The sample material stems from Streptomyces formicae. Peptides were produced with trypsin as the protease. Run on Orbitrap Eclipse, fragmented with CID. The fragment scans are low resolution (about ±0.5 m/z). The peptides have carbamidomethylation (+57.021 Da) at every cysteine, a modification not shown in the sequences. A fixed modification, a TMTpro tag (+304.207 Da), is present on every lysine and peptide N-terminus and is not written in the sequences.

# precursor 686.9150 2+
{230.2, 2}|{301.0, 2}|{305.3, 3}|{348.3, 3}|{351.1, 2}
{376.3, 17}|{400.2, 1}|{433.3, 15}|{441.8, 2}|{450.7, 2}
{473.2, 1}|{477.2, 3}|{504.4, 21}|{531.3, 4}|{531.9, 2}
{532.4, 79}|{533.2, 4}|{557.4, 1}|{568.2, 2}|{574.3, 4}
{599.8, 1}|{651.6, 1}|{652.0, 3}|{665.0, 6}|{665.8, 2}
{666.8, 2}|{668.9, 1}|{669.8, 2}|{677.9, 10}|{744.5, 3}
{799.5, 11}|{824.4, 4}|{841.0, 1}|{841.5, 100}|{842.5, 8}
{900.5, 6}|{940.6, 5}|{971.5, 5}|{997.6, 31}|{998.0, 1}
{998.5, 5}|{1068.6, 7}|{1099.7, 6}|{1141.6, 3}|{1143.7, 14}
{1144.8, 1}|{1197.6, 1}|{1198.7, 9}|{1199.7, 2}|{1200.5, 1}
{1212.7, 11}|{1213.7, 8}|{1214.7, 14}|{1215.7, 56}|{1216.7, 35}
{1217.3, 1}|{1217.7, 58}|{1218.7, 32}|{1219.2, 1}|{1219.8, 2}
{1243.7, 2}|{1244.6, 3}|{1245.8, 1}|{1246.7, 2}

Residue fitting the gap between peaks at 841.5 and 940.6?
The gap equals 99.1 and corresponds to valine (V), which has a residue mass of 99.1.

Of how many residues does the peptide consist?
The peptide has 11 residues.

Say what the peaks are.
574.3: y5; 744.5: y7 +GI; 841.5: y8 +P; 940.6: y9 +V; 997.6: y10 +G; 376.3: b1 +A; 433.3: b2 +G; 532.4: b3 +V; 799.5: b6 +PGI; 900.5: b7 +T; 971.5: b8 +A; 1099.7: b9 +Q; 1198.7: b10 +V; 824.4: y8-NH3; 348.3: a1; 504.4: a3; 677.9: precursor-H2O²⁺; 533.2: b3 M+1; 842.5: y8 M+1; 1199.7: b10 M+1

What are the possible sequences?
AGVPGITAQVR
Confidence: 99%
Alternative assignments: none found